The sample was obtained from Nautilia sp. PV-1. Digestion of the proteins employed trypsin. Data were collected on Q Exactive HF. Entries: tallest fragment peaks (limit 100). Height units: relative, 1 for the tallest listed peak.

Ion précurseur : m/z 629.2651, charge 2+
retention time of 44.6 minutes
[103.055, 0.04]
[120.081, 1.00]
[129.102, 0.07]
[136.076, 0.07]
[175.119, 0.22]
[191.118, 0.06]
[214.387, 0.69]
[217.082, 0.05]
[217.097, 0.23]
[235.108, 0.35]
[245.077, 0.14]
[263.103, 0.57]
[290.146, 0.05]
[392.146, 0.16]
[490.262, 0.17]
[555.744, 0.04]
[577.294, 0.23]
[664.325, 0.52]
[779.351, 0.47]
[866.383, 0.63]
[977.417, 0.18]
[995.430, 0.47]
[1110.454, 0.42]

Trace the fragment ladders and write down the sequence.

Precursor neutral mass is 1256.516 Da (m/z 629.2651, charge state 2+).

y fragments, read from the C-terminus, starting with one water and one proton (19.018):
y1 175.119: +156.101 = R
y2 290.146: +115.027 = D
y4 490.262: +200.116 = maybe L/I + S, or T + V; order not shown
y5 577.294: +87.032 = S
y6 664.325: +87.031 = S
y7 779.351: +115.026 = D
y8 866.383: +87.032 = S
y9 995.430: +129.047 = E
y10 1110.454: +115.024 = D
Going from the last y ion to the whole peptide (MH+): 147.07 = F

b ladder, starting at 1.007 for a proton, read from the N-terminus:
b2 263.103: +262.096 = maybe D + F, or M + M; order not shown
b3 392.146: +129.043 = E

Partial sequence: FDESDSS<gap 200.116>DR.

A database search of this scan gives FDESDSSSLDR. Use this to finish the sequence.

SL weighs 200.116, for the gap of 200.116.
Its calculated mass is 1256.516 Da, and the precursor gives 1256.516.

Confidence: very high
Interpreted peaks: 120.081 F immonium | 175.119 y1 | 217.082 ES internal | 235.108 a2 | 245.077 DE internal | 263.103 b2 | 290.146 y2 | 392.146 b3 | 490.262 y4 | 577.294 y5 | 664.325 y6 | 779.351 y7 | 866.383 y8 | 977.417 y9-H2O | 995.430 y9 | 1110.454 y10